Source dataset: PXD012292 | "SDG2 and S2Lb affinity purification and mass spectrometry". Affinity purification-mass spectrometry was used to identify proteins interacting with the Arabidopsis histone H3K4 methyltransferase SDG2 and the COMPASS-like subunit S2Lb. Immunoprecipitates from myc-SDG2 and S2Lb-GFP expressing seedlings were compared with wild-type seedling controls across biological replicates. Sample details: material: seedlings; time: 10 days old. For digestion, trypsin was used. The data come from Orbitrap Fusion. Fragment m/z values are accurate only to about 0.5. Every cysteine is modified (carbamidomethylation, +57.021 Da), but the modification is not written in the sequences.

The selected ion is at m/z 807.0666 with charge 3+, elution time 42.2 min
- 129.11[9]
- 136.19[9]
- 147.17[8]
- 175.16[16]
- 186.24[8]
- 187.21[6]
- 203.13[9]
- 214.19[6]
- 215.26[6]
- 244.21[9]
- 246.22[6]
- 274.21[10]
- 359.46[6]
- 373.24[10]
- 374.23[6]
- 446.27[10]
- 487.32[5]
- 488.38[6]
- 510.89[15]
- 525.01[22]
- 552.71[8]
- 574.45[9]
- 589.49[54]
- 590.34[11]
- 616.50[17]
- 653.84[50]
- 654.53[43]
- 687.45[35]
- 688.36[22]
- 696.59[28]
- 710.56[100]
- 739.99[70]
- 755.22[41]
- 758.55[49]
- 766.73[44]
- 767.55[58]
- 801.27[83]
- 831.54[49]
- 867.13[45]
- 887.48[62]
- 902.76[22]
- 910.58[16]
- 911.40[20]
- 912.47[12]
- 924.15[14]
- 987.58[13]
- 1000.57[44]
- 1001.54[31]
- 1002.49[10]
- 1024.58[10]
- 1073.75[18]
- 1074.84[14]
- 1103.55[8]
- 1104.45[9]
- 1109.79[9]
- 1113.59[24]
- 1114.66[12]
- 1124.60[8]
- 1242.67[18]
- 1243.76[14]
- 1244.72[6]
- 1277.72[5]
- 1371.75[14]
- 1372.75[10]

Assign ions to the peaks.
175.16 → y1 +R
373.24 → y3 +VV
616.50 → y5 +NE
687.45 → y6 +A
758.55 → y7 +A
887.48 → y8 +E
1000.57 → y9 +I
1113.59 → y10 +I
1242.67 → y11 +E
1371.75 → y12 +E
755.22 → y13++ +H
987.58 → y17++
739.99 → y20+++ +AGD
203.13 → b2 +SD
446.27 → b5 +AGD
574.45 → b6 +K
911.40 → b9 +ISH
525.01 → b10++ +H
589.49 → b11++ +E
653.84 → b12++ +E
710.56 → b13++ +I
766.73 → b14++ +I
831.54 → b15++ +E
902.76 → b17++ +AA
246.22 → a3
274.21 → y2 or b3
867.13 → y15++ or b16++
1073.75 → y19++ or b20++
801.27 → precursor-H2O+++
912.47 → b9 M+1
1001.54 → y9 M+1
1114.66 → y10 M+1
1243.76 → y11 M+1
1372.75 → y12 M+1

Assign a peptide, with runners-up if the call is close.
SDAGDKISHHEEIIEAANEVVR
Estimated probability: 99%
Next best: -

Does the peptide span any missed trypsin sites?
It contains 1, located after K6.